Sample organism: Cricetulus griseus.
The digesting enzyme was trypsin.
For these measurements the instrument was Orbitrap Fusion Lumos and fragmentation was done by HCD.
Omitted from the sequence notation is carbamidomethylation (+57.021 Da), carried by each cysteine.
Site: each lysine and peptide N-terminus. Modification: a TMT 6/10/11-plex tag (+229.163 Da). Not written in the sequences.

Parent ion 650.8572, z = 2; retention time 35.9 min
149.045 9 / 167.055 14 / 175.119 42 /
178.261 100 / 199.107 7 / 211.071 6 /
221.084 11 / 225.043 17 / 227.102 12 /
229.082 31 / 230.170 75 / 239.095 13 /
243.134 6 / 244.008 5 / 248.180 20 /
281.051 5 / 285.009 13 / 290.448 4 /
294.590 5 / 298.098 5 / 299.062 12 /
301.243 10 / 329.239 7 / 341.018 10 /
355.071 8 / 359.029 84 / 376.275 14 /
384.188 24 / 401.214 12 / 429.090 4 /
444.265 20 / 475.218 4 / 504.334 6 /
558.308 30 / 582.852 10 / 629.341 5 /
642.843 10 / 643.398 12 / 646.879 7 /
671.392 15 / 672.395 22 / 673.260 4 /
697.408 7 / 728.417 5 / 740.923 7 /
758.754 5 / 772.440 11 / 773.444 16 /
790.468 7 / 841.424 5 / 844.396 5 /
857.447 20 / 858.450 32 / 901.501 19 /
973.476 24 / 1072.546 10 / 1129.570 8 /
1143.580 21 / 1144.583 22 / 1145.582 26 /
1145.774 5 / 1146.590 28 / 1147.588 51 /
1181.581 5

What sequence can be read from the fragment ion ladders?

Since the precursor at m/z 650.8572 has charge 2+, its neutral mass is 1299.700 Da.

y series, read from the C-terminus, starting from water plus a proton (19.018):
y1 175.119: +156.101 = R
y3 401.214: +226.095 = a gap that may be E + P (this step gives no order)
y? 857.447: +456.233 = residues not identified by this step
Delta (MH+ - last y): 443.26 = a gap that may be D + V, after taking off the terminal +229.16 (this step gives no order)

We read the b series from the N-terminus, starting from a proton (1.007):
b1 329.239: +328.232 = V with the terminal +229.16
b2 444.265: +115.026 = D
b3 558.308: +114.043 = N
b4 671.392: +113.084 = L/I
b5 772.440: +101.048 = T

Joining the ladders at b 772.440 and y 401.214: 128.06 = Q

These singly charged ions give only part of the sequence: VDNLTQ{226.095}R. Read L as L or I.

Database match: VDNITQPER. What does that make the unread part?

- PE: calculated 226.095, observed 226.095
Calculated mass 1299.699 Da; observed 1299.700 Da.

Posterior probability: 0.99
Interpreted peaks: 175.119: y1, 401.214: y3, 857.447: y7, 329.239: b1, 444.265: b2, 558.308: b3, 671.392: b4, 772.440: b5, 384.188: y3-NH3, 301.243: a1, 643.398: a4, 230.170: intact tag